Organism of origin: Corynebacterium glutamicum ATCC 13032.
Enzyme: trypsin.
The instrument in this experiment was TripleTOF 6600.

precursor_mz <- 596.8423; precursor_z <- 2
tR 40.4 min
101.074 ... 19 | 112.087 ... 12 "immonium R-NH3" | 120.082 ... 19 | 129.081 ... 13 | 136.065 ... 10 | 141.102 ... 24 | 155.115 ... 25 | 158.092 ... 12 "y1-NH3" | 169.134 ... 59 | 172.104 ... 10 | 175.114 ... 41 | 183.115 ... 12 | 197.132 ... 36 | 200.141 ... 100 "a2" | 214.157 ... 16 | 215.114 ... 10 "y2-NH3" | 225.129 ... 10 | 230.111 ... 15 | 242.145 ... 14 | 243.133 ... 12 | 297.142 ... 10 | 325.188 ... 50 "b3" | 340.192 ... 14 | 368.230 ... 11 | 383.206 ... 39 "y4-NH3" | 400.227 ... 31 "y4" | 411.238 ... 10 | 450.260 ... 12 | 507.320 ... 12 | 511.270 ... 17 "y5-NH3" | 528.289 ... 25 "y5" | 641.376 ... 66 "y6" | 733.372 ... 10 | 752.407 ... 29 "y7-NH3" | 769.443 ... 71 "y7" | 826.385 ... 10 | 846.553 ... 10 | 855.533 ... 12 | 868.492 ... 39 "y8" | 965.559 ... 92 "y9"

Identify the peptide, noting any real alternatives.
{"NIPVQIQPAGR": "99%"}

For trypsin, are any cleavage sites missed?
The peptide contains none.

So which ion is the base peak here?
That's a2 at m/z 200.141, in other words the first 2 residues (NI), charge 1+, minus CO.

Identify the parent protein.
Cmt2 (cmt2, Q8NLR1), residues 73 to 83.